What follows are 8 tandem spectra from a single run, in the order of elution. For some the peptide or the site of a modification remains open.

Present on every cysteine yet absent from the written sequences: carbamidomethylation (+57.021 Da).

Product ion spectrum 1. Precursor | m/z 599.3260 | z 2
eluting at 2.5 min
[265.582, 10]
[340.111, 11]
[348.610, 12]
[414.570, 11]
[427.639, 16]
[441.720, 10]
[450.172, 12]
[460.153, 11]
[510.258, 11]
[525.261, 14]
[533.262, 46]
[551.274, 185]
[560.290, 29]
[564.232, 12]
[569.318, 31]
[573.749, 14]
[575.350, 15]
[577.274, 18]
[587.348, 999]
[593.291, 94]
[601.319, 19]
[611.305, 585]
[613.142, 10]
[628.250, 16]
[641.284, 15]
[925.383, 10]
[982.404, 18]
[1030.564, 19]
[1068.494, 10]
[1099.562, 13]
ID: no peptide assigned
Precursor neutral mass: 1196.637 Da

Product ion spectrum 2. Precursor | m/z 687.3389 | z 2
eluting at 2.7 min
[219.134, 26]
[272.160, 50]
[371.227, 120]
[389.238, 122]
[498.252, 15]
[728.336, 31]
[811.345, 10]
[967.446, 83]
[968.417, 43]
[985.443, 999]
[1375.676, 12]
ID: none found
Precursor neutral mass: 1372.663 Da

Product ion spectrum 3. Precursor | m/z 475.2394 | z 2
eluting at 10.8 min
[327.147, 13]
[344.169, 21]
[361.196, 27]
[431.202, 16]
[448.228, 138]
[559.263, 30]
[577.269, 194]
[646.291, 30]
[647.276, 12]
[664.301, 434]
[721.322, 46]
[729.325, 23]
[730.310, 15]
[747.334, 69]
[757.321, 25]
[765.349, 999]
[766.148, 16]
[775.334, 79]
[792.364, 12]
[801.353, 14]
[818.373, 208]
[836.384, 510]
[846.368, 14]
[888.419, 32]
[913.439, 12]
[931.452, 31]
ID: LATSESWR
Certainty: very high, 99%
Precursor error: -2.4 ppm; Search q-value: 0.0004; Precursor neutral mass: 948.464 Da
Ions assigned: 765.349 = y6+, 836.384 = y7+, 664.301 = y5+, 818.373 = y7-H2O+, 577.269 = y4+, 448.228 = y3+, 747.334 = y6-H2O+, 646.291 = y5-H2O+, 559.263 = y4-H2O+, 361.196 = y2+, 344.169 = y2-NH3+, 431.202 = y3-NH3+, 647.276 = y5-NH3+

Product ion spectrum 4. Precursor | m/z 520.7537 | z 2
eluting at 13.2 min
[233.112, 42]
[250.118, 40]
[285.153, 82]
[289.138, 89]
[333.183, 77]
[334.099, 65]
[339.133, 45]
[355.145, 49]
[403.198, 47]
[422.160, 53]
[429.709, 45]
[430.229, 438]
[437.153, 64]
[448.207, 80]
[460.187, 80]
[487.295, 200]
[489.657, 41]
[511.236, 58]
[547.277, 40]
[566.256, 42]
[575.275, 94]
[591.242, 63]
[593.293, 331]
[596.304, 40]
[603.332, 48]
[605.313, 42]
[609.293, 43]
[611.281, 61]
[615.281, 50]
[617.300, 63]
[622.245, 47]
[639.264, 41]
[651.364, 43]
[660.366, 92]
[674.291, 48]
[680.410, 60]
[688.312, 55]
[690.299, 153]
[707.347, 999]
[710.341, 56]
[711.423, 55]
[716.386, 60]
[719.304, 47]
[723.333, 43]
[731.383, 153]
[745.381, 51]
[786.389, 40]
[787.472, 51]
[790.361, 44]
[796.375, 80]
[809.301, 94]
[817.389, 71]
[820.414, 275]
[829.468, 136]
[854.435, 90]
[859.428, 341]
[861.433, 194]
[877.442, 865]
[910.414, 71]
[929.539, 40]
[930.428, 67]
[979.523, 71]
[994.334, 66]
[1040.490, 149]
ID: YGLNYPDAK
Certainty: very high, 99%
Precursor error: -4.4 ppm; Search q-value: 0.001; Precursor neutral mass: 1039.493 Da
Ions assigned: 707.347 = y6+, 877.442 = y8+, 430.229 = y4+, 859.428 = y8-H2O+, 593.293 = y5+, 820.414 = y7+, 690.299 = y6-NH3+, 575.275 = y5-H2O+, 333.183 = y3+, 611.281 = b5+

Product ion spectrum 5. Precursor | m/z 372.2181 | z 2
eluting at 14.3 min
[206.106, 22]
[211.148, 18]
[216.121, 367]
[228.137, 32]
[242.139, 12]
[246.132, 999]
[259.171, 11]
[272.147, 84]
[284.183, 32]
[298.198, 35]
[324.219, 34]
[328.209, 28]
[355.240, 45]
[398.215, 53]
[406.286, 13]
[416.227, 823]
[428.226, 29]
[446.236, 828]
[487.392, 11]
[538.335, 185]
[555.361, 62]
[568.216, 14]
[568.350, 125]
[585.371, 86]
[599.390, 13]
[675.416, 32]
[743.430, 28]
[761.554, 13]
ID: no reliable match
Precursor neutral mass: 742.422 Da

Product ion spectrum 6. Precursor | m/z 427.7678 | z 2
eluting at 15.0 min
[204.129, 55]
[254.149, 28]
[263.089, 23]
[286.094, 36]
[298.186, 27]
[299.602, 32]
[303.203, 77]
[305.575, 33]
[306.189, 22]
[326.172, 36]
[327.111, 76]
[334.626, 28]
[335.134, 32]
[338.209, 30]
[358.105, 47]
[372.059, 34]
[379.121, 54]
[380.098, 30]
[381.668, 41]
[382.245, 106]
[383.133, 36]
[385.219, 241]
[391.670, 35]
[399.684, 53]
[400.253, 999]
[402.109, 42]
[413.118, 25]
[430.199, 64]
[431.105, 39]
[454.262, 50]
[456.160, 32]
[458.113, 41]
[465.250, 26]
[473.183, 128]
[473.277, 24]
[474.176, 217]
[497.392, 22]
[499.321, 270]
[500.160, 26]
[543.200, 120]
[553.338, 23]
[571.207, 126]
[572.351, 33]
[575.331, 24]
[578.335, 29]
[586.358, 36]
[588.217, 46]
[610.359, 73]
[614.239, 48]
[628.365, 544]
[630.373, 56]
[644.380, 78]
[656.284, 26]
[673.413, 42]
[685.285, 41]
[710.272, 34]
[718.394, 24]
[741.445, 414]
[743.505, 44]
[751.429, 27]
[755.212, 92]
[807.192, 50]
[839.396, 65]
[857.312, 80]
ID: ILEVPVGK
Certainty: high, 95%
Precursor error: -7.3 ppm; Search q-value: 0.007; Precursor neutral mass: 853.521 Da
Ions assigned: 400.253 = y4+, 628.365 = y6+, 741.445 = y7+, 499.321 = y5+, 382.245 = y4-H2O+, 303.203 = y3+, 610.359 = y6-H2O+, 326.172 = int EVP, 338.209 = b3-H2O+, 254.149 = int PVG

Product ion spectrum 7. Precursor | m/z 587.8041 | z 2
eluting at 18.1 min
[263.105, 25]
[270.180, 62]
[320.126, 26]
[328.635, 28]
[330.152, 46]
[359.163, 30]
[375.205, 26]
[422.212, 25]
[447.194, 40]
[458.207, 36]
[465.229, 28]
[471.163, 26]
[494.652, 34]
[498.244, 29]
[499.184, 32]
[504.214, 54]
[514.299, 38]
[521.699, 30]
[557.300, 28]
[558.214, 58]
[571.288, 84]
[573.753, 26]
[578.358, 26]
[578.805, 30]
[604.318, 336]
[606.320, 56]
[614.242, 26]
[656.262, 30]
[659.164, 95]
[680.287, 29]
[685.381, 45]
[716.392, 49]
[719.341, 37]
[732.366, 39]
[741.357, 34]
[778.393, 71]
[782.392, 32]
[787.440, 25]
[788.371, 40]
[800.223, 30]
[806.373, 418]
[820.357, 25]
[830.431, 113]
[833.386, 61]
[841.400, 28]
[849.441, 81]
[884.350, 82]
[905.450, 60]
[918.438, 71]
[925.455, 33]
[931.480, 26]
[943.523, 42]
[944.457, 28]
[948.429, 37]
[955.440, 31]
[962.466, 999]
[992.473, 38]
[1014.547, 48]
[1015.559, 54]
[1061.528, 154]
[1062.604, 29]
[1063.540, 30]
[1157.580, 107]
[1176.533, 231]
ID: unassigned
Precursor neutral mass: 1173.594 Da

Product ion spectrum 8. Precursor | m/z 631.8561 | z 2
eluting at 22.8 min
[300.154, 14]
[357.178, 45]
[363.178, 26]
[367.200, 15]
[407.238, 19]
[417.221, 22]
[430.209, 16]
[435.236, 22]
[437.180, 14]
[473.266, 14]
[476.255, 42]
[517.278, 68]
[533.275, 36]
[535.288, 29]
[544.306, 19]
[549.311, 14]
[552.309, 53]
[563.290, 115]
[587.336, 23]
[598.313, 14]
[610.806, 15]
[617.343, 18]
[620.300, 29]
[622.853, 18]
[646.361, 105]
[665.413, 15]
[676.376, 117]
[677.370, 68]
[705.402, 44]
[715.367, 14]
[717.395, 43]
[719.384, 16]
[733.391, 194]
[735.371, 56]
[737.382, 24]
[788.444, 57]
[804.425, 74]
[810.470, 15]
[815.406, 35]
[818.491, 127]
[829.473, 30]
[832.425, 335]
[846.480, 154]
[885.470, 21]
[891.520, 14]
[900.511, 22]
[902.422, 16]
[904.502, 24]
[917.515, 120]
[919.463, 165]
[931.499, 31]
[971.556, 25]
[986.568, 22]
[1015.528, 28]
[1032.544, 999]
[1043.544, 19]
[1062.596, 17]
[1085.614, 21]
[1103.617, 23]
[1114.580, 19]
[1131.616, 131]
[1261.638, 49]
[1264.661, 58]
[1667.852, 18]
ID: LRVAM(+15.99)ISMGGVL
Certainty: low, 40%
Other contenders: something unlisted, low, 60%
Precursor neutral mass: 1261.698 Da
Ions assigned: 1032.544 = b10+, 1131.616 = b11+, 676.376 = y7+, 563.290 = y6+, 476.255 = y5+, 1015.528 = b10-NH3+, 1103.617 = a11+, 587.336 = b5+, 1114.580 = b11-NH3+, 622.853 = p-H2O++

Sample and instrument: Cleaved with trypsin. The data come from timsTOF Pro.